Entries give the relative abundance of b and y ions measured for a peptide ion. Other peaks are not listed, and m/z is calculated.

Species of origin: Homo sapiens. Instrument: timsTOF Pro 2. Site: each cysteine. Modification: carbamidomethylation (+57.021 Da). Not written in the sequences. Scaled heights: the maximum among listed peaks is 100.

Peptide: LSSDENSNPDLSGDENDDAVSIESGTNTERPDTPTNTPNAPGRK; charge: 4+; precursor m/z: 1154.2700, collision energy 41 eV
    847.343: 18 b8
    983.490: 100 y18²⁺
    1062.525: 42 y20²⁺
    1106.041: 65 y21²⁺
    1170.562: 52 y22²⁺
    1355.673: 74 y26²⁺

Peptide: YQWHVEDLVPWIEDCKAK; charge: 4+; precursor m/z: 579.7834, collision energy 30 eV
    432.218: 72 y7²⁺
    479.706: 100 b7²⁺
    506.276: 55 y4
    536.248: 49 b8²⁺
    573.784: 62 y9²⁺
    615.267: 52 b4
    621.302: 34 y5
    623.318: 64 y10²⁺
    634.309: 50 b10²⁺
    714.336: 17 b5
    750.345: 57 y6
    863.429: 31 y7
    919.959: 67 y15²⁺
    958.405: 46 b7
    1049.508: 28 y8
    1071.489: 34 b8
    1146.561: 24 y9
    1170.558: 49 b9

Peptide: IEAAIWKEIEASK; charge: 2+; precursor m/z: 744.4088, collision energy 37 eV
    243.134: 74 b2
    305.182: 35 y3
    314.171: 64 b3
    385.208: 50 b4
    434.225: 100 y4
    498.292: 57 b5
    547.309: 41 y5
    676.351: 37 y6
    684.372: 47 b6
    804.446: 24 y7
    941.509: 29 b8
    990.525: 42 y8
    1103.609: 18 y9
    1174.647: 18 y10
    1183.636: 11 b10
    1245.684: 51 y11
    1254.673: 16 b11
    1374.726: 5 y12

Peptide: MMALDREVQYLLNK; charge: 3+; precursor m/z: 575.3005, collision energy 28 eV
    244.166: 40 y4²⁺
    261.156: 53 y2
    263.088: 33 b2
    374.240: 59 y3
    389.727: 55 y6²⁺
    473.728: 54 b8²⁺
    487.324: 71 y4
    537.757: 62 b9²⁺
    639.346: 56 y10²⁺
    650.387: 47 y5
    695.888: 94 y11²⁺
    731.407: 100 y12²⁺
    778.446: 21 y6
    796.927: 64 y13²⁺
    847.380: 29 b7
    1074.507: 57 b9
    1277.685: 22 y10
    1350.654: 12 b11

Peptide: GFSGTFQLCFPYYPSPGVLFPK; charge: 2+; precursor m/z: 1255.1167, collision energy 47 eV
    244.166: 89 y2
    391.234: 37 y3
    450.198: 53 b5
    504.318: 49 y4
    725.325: 100 b7
    838.409: 40 b8
    844.493: 45 y8
    941.545: 84 y9
    998.440: 34 b9
    1104.609: 34 y10
    1145.508: 92 b10
    1364.725: 63 y12
    1405.625: 42 b12
    1511.793: 34 y13
    1568.688: 20 b13
    1671.824: 21 y14

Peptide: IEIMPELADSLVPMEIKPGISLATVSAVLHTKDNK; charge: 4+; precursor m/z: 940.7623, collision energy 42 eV
    243.134: 55 b2
    356.218: 84 b3
    428.238: 24 y7²⁺
    487.258: 100 b4
    504.278: 64 y4
    513.291: 31 y9²⁺
    605.325: 21 y5
    656.865: 44 y12²⁺
    713.354: 43 b6
    742.384: 39 y6
    826.438: 60 b7
    855.468: 37 y7
    897.475: 23 b8
    926.020: 54 y18²⁺
    955.504: 29 b17²⁺
    990.068: 59 y19²⁺
    1025.574: 20 y9
    1046.610: 40 y20²⁺
    1089.083: 90 b20²⁺
    1099.534: 18 b10
    1224.660: 73 b23²⁺
    1225.178: 91 y23²⁺
    1275.184: 56 b24²⁺
    1368.234: 6 b26²⁺

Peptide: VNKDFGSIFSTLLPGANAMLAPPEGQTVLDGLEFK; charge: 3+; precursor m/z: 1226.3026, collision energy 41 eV
    294.181: 38 y2
    411.224: 65 y7²⁺
    593.329: 35 y5
    604.309: 28 b5
    716.870: 42 y13²⁺
    765.396: 100 y14²⁺
    821.440: 54 y7
    922.977: 55 y17²⁺
    982.501: 47 b19²⁺
    1008.515: 36 b9
    1021.556: 45 y9
    1039.043: 82 b20²⁺
    1074.562: 29 b21²⁺
    1079.546: 22 y21²⁺
    1128.073: 44 y22²⁺
    1184.615: 45 y23²⁺
    1196.595: 48 b11
    1309.679: 24 b12
    1422.763: 24 b13
    1529.785: 5 y14
    1692.363: 20 b33²⁺

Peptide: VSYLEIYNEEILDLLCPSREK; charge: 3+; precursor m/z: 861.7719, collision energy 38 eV
    350.171: 62 b3
    388.690: 62 y6²⁺
    463.255: 55 b4
    501.774: 61 y8²⁺
    519.289: 48 y4
    559.287: 61 y9²⁺
    592.298: 41 b5
    616.341: 41 y5
    705.382: 16 b6
    736.893: 44 y12²⁺
    776.372: 32 y6
    801.414: 56 y13²⁺
    858.435: 43 y14²⁺
    889.456: 51 y7
    939.967: 100 y15²⁺
    982.488: 45 b8
    996.509: 64 y16²⁺
    1002.540: 89 y8
    1061.030: 41 y17²⁺
    1117.567: 32 y9
    1117.572: 97 y18²⁺
    1199.104: 44 y19²⁺
    1230.651: 39 y10
    1242.620: 41 y20²⁺